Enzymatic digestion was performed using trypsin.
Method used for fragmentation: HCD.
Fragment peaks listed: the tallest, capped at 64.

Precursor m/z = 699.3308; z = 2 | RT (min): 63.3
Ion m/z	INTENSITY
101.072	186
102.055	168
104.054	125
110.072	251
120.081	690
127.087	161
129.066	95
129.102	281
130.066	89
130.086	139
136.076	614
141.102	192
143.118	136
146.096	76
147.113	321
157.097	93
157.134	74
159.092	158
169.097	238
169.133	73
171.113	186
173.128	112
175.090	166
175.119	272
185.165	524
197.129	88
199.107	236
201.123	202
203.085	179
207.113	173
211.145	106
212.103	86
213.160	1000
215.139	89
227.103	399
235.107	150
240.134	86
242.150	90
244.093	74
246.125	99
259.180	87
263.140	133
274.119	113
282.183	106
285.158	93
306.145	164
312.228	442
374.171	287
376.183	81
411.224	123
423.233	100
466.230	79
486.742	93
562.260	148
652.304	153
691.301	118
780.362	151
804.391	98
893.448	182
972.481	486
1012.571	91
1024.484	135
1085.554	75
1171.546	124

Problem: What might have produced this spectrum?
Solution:
#1 PEFMIQGGDFTR 0.99

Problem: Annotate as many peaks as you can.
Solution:
175.119 → y1
423.233 → y3
652.304 → y6
780.362 → y7
893.448 → y8
1024.484 → y9
1171.546 → y10
227.103 → b2
374.171 → b3
199.107 → a2
101.072 → immonium Q
102.055 → immonium E
104.054 → immonium M
120.081 → immonium F